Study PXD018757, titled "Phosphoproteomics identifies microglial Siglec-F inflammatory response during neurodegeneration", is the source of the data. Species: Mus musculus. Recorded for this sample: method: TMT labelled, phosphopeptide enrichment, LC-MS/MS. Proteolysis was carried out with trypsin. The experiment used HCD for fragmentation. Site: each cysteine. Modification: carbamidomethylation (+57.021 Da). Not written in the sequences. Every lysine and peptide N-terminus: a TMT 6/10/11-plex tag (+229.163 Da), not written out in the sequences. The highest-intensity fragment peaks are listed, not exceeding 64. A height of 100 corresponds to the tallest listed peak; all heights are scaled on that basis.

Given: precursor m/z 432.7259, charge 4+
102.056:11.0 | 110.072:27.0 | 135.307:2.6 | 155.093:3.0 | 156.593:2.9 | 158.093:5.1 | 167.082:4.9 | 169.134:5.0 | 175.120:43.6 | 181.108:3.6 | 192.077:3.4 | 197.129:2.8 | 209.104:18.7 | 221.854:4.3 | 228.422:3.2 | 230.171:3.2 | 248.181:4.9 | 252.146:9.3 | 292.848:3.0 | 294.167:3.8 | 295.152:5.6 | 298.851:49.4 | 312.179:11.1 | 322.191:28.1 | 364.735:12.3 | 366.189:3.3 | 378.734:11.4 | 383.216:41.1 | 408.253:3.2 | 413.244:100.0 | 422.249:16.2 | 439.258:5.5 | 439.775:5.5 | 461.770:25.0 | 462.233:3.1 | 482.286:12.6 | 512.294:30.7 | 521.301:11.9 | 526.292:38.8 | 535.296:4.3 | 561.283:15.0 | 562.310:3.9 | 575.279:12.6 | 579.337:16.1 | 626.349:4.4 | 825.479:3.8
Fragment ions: 175.120 [y1 +R], 312.179 [y2 +H], 156.593 [y2^2], 383.216 [y3 +A], 482.286 [y4 +V], 579.337 [y5 +P], 322.191 [b3^2 +QER], 378.734 [b4^2 +L], 462.233 [b5^2 +S[Phospho]], 575.279 [b7^2 +PE], 158.093 [y1-NH3], 294.167 [y2-H2O], 295.152 [y2-NH3], 366.189 [y3-NH3], 562.310 [y5-NH3], 626.349 [b3-NH3], 825.479 [b5-H3PO4], 413.244 [b5-H3PO4^2], 461.770 [b6-H3PO4^2], 526.292 [b7-H3PO4^2], 169.134 [internal PV-CO], 181.108 [internal AH-CO], 197.129 [internal PV], 209.104 [internal AH], 102.056 [imm E], 110.072 [imm H], 230.171 [tag ion]
Sequence: QERLS[Phospho]PEPVAHR [confident]
Mods: phosphorylation on S5 | Chemical formula: C68[13C]4H120N22[15N]O24P | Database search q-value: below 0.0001 | Protein match: Smad nuclear-interacting protein 1 (Snip1, Q8BIZ6) | Protein positions: 29-40 | Residues whose order the peaks leave open: Q1-R3, P6-E7